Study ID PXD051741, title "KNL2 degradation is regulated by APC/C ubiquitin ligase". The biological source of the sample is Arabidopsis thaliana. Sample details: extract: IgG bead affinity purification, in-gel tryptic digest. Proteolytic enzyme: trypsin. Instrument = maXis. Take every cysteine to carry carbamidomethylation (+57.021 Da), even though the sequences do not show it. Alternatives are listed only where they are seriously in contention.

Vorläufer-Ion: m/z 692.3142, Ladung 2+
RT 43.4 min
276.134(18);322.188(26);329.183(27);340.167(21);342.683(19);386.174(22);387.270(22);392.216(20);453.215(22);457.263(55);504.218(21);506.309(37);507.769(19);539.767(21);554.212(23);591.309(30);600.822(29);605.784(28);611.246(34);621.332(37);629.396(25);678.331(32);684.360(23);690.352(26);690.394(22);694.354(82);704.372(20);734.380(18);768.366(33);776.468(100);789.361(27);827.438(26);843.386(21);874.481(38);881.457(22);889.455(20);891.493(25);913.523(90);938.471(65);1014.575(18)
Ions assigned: y2 +FR (322.19), y4 +AI (506.31), y5 +D (621.33), y6 +M[Oxidation] (768.37), y7 +L (881.46), y8 +G (938.47), y6-CH4SO (704.37), y8-CH4SO (874.48), y10-H2O²⁺ (539.77)
Peptide: GDDGTGLM[Oxidation]DAIFR, probability 99%
Mods: oxidation on M8; Explained intensity: 24%; Bond coverage: 6 of 12; Order not fixed by the main ion series: G1-T5, A10-I11, F12-R13